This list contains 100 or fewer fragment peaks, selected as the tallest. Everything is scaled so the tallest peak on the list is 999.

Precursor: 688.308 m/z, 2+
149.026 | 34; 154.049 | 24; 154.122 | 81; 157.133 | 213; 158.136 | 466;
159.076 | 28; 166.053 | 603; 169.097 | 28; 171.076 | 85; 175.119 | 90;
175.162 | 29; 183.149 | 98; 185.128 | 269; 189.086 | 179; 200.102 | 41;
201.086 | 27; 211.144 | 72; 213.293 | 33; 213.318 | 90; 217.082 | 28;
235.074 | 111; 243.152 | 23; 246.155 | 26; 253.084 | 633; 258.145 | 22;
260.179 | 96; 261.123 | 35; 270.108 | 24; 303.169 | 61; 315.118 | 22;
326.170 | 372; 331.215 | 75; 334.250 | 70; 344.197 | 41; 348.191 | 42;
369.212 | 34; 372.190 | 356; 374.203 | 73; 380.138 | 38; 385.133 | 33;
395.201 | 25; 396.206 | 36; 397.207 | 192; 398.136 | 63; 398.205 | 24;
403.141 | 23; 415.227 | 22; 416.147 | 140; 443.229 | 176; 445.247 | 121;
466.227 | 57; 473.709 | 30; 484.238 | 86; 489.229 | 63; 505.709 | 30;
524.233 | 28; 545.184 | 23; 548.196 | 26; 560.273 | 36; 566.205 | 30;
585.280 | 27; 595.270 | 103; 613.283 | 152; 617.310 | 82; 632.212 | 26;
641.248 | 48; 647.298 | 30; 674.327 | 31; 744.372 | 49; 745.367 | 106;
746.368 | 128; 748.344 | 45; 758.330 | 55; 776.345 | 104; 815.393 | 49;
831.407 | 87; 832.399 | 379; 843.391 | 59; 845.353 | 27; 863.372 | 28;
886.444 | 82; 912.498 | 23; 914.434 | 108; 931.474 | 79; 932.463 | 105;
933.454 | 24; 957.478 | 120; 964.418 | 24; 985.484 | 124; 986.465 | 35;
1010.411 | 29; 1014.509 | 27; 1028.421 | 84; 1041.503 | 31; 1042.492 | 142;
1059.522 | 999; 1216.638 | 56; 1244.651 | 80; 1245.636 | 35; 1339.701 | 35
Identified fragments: y_1 at 166.053 | y_2 at 253.084 | y_3 at 416.147 | y_4 at 545.184 | y_9 at 1028.421 | b_2 at 185.128 | b_3 at 348.191 | b_4 at 445.247 | y_2-CH4SO at 189.086 | y_2-H2O at 235.074 | y_3-H2O at 398.136 | y_9-CH4SO at 964.418 | y_9-H2O at 1010.411 | a_2 at 157.133 | internal PLD at 326.170 | internal PLDA at 397.207 | internal PLDAS at 484.238 | internal YPLD at 489.229 | internal PLDASE at 613.283
Proposed sequence: ALYPLDASEYSM[Oxidation]
Reliability: 0.99
PTMs: oxidation on M12 | Molecular formula: C61H90N12O22S | Matched intensity: 35% | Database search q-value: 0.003 | Source protein: Uncharacterized protein (CHLRE_09g396800v5, A0A2K3DD56) | Protein positions: 405-416

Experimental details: The sample originates from Chlamydomonas reinhardtii. Experimental condition: material: cells; extract: N-terminal peptides enriched by strong cation exchange; mix: wild type (light label) and metacaspase mutant (heavy label). The digesting enzyme was trypsin. Setup: Q Exactive HF, HCD.